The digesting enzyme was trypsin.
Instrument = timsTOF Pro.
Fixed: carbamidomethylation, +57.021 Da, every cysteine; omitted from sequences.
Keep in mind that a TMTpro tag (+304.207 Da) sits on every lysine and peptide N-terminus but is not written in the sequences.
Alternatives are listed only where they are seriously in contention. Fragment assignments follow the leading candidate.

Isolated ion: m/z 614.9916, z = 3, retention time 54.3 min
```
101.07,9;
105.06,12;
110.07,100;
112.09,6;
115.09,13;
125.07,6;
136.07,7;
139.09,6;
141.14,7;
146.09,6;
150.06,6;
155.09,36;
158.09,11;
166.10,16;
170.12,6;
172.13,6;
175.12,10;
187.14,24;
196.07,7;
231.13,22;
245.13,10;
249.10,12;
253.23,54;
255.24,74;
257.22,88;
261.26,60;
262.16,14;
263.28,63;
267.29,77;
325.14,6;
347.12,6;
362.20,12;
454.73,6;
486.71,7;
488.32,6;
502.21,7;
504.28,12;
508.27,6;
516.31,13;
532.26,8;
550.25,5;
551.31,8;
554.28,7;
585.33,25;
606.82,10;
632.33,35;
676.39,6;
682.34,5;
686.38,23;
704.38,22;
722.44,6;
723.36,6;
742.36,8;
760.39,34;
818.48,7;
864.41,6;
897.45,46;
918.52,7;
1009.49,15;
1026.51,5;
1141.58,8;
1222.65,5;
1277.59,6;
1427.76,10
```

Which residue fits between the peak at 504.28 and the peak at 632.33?
The interval measures 128.05 and matches glutamine (Q), residue mass 128.06.

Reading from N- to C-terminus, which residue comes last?
R, arginine.

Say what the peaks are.
504.28 y4; 632.33 y5; 760.39 y6; 897.45 y7; 1026.51 y8; 516.31 b3; 704.38 b5; 158.09 y1-NH3; 245.13 y2-NH3; 1009.49 y8-NH3; 585.33 b4-H2O; 686.38 b5-H2O; 488.32 a3; 676.39 a5; 101.07 Q immonium; 110.07 H immonium

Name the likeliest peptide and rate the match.
* GPGSTLEHQQEISR, probability 0.99

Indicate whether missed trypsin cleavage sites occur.
The peptide contains none.

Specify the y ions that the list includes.
y4, y5, y6, y7 and y8.

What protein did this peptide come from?
Serine/threonine-protein kinase MRCK beta (Cdc42bpb, A0A9J7JRI3), residues 672 to 685 (not unique: other genes encoding it, 3).